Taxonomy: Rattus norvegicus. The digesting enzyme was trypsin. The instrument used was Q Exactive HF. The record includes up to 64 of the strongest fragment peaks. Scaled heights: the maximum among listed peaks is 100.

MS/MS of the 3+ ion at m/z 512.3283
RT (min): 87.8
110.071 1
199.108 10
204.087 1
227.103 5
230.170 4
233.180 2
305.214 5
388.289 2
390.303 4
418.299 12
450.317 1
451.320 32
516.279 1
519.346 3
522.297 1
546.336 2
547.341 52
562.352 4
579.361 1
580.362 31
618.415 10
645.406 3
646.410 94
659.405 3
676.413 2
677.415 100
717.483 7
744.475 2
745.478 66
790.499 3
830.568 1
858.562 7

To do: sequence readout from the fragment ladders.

Neutral mass 1533.963 Da (precursor m/z 512.3283, 3+).

y series from the C-terminal end, starting value H2O + H+ (19.018):
y1 451.320: +432.302 = K(+304.21)
y2 580.362: +129.042 = E
y3 677.415: +97.053 = P
y4 790.499: +113.084 = L/I
Last y ion to whole peptide (MH+): 744.47 = an open gap

Reading from the N-terminal end, the b series starts at a proton (1.007):
b1 418.299: +417.292 = L/I with the terminal +304.21
b2 547.341: +129.042 = E
b3 646.410: +99.069 = V
b4 745.478: +99.068 = V
b5 858.562: +113.084 = L/I
From the last b ion to the whole peptide (MH+ - H2O): 658.40 = an open gap

Result: [TMTpro]-IEVVLPEK[TMTpro], 1533.963 Da (calculated). The ladders do not distinguish L from I.

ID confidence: very high
Matched peaks: 199.108 [int(PE-CO)] | 227.103 [int(PE)] | 305.214 [cleaved tag] | 390.303 [a1] | 418.299 [b1] | 451.320 [y1] | 519.346 [a2] | 547.341 [b2] | 562.352 [y2-H2O] | 580.362 [y2] | 618.415 [a3] | 646.410 [b3] | 659.405 [y3-H2O] | 677.415 [y3] | 717.483 [a4] | 745.478 [b4] | 790.499 [y4] | 830.568 [a5] | 858.562 [b5]